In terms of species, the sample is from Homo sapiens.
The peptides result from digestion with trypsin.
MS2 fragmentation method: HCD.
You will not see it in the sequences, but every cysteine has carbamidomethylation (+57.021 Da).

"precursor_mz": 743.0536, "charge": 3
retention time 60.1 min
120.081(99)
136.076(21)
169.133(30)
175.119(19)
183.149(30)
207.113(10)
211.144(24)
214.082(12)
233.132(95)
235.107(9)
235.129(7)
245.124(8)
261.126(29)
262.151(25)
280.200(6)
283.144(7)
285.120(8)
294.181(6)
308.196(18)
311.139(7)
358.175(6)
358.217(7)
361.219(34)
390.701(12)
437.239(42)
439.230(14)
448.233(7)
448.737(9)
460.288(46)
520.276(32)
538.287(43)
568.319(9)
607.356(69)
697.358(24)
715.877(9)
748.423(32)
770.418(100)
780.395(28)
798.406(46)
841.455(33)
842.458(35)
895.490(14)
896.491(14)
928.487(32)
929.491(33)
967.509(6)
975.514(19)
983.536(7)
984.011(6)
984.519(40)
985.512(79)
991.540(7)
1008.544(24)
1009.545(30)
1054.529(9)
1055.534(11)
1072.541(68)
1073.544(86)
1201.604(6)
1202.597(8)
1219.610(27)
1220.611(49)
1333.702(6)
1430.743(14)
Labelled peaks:
175.119  y1 +R
262.151  y2 +S
361.219  y3 +V
460.288  y4 +V
607.356  y5 +F
770.418  y6 +Y
841.455  y7 +A
928.487  y8 +S
985.512  y9 +G
1072.541  y10 +S
1219.610  y11 +F
984.011  y18++
261.126  b2 +M[+15.9949]L
568.319  b5 +PPL
697.358  b6 +E
798.406  b7 +T
1008.544  b9 +PL
245.124  y2-NH3
1054.529  y10-H2O
1201.604  y11-H2O
294.181  b3-CH4SO
780.395  b7-H2O
233.132  a2
183.149  int(LP-CO)
207.113  int(FS-CO)
211.144  int(LP)
235.107  int(FS)
283.144  int(YF-CO)
308.196  int(LPP)
311.139  int(YF)
437.239  int(PPLE)
538.287  int(PPLET)
120.081  imm F
136.076  imm Y
842.458  y7 13C
929.491  y8 13C
1055.534  y10-H2O 13C
1073.544  y10 13C
1202.597  y11-H2O 13C
Peptide call: M[+15.9949]LPPLETPLFSGSAYFVVSR, almost certain, 99%
Formula: C104H159N23O29S | Monoisotopic mass: 2226.1395 Da | Taxon: Homo sapiens | Order not shown by the fragments: M1-L2, P3-L5, P8-L9